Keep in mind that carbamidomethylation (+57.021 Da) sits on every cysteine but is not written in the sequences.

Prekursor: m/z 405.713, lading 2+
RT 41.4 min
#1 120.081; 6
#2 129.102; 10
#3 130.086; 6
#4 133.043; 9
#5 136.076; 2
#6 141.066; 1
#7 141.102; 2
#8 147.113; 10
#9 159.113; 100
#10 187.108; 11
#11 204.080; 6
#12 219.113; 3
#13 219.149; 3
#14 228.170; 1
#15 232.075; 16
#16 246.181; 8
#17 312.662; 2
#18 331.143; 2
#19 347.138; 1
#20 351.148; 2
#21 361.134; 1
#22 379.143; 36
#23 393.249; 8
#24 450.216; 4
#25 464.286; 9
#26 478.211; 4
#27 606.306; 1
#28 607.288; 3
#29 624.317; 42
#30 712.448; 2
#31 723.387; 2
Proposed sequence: SVCAFVK
Estimated confidence: 0.99
PTMs: only the fixed ones
Molecular formula: C36H59N9O10S
Calculated mass: 809.4106 Da
Bonds covered: 6 of 6
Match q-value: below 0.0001
Protein match: Zinc finger protein 91-like (LOC113507241, A0A7E5X0B4)
Position in protein: 1070-1076
Protein's organism: Trichoplusia ni
Precursor neutral mass: 809.411 Da
Stretches of unproven order: none
Ions assigned: a2 at 159.113 | y5 at 624.317 | internal CAF at 379.143 | internal CA at 232.075 | b2 at 187.108 | y1 at 147.113 | y1-18 at 129.102 | imm. C(cam) at 133.043 | y4 at 464.286 | y2 at 246.181 | y3 at 393.249 | imm. F at 120.081 | y1-17 at 130.086 | internal CA-28 at 204.080 | internal VCAF at 478.211 | y5-17 at 607.288 | internal AF at 219.113 | y5^2 at 312.662 | internal VCA at 331.143 | y6 at 723.387 | b3 at 347.138 | y2-18 at 228.170

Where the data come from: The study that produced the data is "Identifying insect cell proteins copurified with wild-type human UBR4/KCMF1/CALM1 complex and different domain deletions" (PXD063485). Species of origin: Trichoplusia ni. Sample conditions: strain: High Five cells; material: purified recombinant human UBR4/KCMF1/CALM1 complex with copurified insect proteins; extract: HisTrap affinity and size-exclusion purification. Protease for the digest: trypsin. The mass spectrometer used was Orbitrap Exploris 480, with HCD as the fragmentation method.